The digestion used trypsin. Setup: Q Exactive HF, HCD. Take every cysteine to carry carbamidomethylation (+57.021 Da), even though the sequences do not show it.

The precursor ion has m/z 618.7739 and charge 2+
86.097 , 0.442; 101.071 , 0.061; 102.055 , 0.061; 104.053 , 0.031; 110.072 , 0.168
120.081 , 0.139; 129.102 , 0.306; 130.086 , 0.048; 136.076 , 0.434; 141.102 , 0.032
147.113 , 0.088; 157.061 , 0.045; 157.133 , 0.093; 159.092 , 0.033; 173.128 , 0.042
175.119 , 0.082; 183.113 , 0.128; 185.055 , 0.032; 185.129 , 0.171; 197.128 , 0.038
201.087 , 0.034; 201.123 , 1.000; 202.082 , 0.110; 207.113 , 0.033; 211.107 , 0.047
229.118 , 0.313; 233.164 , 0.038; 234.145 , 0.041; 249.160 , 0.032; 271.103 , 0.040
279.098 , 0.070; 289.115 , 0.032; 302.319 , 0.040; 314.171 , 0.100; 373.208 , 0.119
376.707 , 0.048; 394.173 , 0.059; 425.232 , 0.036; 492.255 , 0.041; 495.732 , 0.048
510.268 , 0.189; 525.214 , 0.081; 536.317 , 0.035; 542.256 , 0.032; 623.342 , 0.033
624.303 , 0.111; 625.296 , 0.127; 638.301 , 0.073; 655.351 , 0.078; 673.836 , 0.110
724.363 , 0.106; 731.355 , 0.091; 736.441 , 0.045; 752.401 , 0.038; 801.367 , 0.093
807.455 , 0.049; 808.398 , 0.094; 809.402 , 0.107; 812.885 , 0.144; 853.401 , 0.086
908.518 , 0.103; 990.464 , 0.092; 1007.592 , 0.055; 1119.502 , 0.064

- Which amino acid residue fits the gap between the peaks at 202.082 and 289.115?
  The interval measures 87.033 and matches serine (S), residue mass 87.032.

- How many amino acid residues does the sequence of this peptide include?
  10 amino acid residues.

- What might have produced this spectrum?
  SNSFYIMCSK
Estimated probability: 99%

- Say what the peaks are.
  imm L/I 86.10
imm Y 136.08
y1-H2O 129.10
imm F 120.08
b2 202.08
y6 801.37
y1 147.11
y4 525.21
y5 638.30
y3 394.17
y1-NH3 130.09
y2 234.15
b3-H2O 271.10
b3 289.12
b2-NH3 185.06
imm M 104.05

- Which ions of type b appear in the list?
  b2 and b3.